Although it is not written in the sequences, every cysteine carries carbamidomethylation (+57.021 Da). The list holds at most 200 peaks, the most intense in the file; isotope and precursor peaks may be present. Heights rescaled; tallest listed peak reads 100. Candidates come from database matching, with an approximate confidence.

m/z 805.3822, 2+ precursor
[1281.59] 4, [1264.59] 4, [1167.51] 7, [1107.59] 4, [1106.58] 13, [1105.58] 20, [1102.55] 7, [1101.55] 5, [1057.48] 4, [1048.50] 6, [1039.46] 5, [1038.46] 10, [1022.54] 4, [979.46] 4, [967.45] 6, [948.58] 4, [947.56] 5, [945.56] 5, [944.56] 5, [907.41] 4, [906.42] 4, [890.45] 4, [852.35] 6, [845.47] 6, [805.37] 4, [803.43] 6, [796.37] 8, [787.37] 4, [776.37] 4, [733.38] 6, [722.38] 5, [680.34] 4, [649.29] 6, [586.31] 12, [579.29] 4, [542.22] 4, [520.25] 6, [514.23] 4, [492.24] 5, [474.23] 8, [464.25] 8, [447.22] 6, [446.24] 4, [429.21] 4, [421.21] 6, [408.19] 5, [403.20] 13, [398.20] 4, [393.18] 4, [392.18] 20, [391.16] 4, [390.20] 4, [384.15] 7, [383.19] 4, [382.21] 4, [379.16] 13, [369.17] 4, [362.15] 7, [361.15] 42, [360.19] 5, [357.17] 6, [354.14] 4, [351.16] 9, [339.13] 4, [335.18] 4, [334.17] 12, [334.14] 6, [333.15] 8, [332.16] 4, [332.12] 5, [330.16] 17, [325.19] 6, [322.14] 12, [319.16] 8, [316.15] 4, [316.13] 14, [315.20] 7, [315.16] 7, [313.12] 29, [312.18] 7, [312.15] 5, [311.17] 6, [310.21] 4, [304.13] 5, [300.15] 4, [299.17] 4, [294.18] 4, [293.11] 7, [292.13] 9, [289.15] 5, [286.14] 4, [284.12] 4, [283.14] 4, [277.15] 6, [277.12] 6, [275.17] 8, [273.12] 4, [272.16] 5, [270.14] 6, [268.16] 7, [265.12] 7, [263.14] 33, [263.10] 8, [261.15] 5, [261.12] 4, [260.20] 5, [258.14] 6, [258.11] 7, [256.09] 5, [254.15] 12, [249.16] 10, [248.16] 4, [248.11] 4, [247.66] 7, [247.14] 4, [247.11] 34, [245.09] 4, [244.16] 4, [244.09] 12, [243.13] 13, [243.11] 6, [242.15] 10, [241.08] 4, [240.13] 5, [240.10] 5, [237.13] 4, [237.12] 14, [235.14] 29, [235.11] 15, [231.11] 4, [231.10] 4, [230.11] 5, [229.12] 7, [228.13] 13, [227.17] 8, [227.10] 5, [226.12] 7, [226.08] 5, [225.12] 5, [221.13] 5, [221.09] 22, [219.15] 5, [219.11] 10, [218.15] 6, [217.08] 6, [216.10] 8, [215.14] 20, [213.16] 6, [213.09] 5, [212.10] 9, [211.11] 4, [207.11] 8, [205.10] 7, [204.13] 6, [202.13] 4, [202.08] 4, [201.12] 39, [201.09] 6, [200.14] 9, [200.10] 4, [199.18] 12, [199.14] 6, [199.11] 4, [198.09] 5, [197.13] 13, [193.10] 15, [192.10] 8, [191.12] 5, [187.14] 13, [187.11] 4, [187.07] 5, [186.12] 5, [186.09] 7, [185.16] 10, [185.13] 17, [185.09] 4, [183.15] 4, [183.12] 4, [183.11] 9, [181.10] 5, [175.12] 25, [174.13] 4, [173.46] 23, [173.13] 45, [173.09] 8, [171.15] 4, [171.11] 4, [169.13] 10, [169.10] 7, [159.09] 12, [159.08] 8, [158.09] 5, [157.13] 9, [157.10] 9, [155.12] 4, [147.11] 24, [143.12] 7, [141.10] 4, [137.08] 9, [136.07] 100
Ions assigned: y(1) +K = 147.11; y(2) +A = 218.15; y(3) +G = 275.17; y(5) +NM = 520.25; y(6) +E = 649.29; y(7) +F = 796.37; y(9) +NQ = 1038.46; y(10) +E = 1167.51; b(2) +SI = 201.12; b(3) +E = 330.16; y(2)-H2O = 200.14; y(3)-NH3 = 258.14; y(8)-H2O = 906.42; b(2)-H2O = 183.11; b(3)-H2O = 312.15; a(2) = 173.13; a(2) isotope = 174.13; b(2) isotope = 202.13; y(9) isotope = 1039.46
Likeliest peptide: SIELENQFENMGAK 0.99
Calculated monoisotopic mass: 1608.7454 Da
Precursor error: +2.8 ppm
Intensity explained: 13%
Cleavages seen: 10 of 13
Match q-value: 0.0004
Order not shown by the fragments: S1-I2, N6-Q7, N10-M11

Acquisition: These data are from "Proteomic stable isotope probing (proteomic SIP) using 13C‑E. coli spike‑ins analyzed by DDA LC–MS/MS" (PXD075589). Benchmarking of proteomic stable isotope probing: peptides from E. coli grown with defined 13C enrichment (2%, 5%, 50%) were spiked into mouse fecal microbiome peptides at 10:1 or 100:1 ratios, in triplicate. The aim was to assess detection and atom% quantification of labeled peptides in a complex community background. Experimental condition: organism: mouse gut microbiome with Escherichia coli spike-in; material: feces peptides spiked with E. coli peptides; treatment: 13C-labeled E. coli peptide spike-in; dose: 50 atom% 13C. Digestion: trypsin. Measured on Orbitrap Fusion (HCD).